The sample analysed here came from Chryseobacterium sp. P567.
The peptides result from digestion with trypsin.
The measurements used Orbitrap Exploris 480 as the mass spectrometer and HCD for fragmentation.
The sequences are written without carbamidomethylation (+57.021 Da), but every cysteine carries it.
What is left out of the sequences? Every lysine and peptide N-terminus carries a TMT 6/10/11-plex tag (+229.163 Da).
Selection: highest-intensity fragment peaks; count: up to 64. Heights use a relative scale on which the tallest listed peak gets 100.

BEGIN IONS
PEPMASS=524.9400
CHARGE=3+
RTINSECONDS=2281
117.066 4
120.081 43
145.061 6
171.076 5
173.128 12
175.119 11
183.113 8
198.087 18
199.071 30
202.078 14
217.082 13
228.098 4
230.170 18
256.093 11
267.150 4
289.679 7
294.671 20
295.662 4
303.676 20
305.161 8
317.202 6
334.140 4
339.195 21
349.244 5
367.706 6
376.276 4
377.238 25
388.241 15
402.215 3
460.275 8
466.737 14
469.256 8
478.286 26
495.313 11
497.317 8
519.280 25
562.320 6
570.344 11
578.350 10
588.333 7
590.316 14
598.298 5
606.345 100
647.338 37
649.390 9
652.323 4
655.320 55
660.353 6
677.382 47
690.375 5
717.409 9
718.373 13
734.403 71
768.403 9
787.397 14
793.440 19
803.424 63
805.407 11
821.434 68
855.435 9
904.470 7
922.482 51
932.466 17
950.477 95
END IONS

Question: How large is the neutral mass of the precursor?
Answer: Subtract 1.00728 from the m/z and multiply the result by 3: 1571.798 Da.

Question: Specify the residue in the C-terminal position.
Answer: Arginine, i.e. R.

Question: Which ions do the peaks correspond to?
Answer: y(1) +R (175.12), y(3) +FF (469.26), y(4) +E (598.30), y(5) +G (655.32), y(6) +I (768.40), y(7) +S (855.44), b(1) +S (317.20), b(2) +A (388.24), b(3) +M (519.28), b(4) +A (590.32), b(5) +G (647.34), b(6) +A (718.37), b(7) +S (805.41), y(2)-NH3 (305.16), b(7)-H2O (787.40), a(4) (562.32), internal GEF (334.14), imm F (120.08), cleaved tag (230.17)

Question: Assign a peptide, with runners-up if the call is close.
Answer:
* SAMAGASIGEFFR: 0.99

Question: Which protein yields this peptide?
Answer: ATP synthase subunit alpha (atpA, A0A411DI82, Chryseobacterium indologenes), residues 245 to 257.

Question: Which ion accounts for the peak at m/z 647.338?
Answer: m/z 647.338 corresponds to b(5), i.e. the first 5 residues (SAMAG), charge 1+.